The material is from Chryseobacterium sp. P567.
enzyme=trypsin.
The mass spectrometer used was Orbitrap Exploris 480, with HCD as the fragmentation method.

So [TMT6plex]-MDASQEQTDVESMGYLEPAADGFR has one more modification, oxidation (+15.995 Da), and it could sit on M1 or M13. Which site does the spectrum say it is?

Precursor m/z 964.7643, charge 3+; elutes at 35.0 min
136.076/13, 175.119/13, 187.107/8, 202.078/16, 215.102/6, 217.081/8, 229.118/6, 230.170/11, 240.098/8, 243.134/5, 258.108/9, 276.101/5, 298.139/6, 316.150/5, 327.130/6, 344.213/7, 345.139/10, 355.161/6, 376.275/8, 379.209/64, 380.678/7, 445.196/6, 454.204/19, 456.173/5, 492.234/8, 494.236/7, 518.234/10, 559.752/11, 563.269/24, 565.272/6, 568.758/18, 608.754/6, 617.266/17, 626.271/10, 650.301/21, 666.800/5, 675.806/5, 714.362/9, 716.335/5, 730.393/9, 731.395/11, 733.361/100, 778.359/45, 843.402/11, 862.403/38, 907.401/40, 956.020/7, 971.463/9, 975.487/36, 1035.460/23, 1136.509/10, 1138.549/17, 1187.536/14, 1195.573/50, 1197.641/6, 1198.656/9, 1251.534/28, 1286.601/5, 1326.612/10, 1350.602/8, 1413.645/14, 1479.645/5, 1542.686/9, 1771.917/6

It is on M1, making the peptide [TMT6plex]-M[Oxidation]DASQEQTDVESMGYLEPAADGFR. What is seen for b5 at 778.359, b6 at 907.401 and b9 at 1251.534 fits M1 and does not fit M13.

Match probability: 0.99
Fragment matches: 136.076 (immonium Y) | 175.119 (y1) | 187.107 (internal-DV-CO) | 215.102 (internal-DV) | 217.081 (internal-TD) | 229.118 (internal-VE) | 230.170 (intact tag) | 240.098 (internal-QE-H2O) | 243.134 (internal-LE) | 258.108 (internal-QE) | 276.101 (internal-SMG) | 298.139 (internal-EPA) | 316.150 (internal-TDV) | 327.130 (internal-SQE-H2O) | 345.139 (internal-SQE) | 355.161 (internal-PAAD) | 379.209 (y3) | 492.234 (b2) | 494.236 (y4) | 563.269 (b3) | 565.272 (y5) | 650.301 (b4) | 714.362 (b5-CH4SO) | 716.335 (y7-NH3) | 733.361 (y7) | 778.359 (b5) | 843.402 (b6-CH4SO) | 862.403 (y8) | 907.401 (b6) | 971.463 (b7-CH4SO) | 975.487 (y9) | 1035.460 (b7) | 1136.509 (b8) | 1138.549 (y10) | 1187.536 (b9-CH4SO) | 1195.573 (y11) | 1251.534 (b9) | 1286.601 (b10-CH4SO) | 1326.612 (y12) | 1350.602 (b10) | 1413.645 (y13) | 1479.645 (b11) | 1542.686 (y14)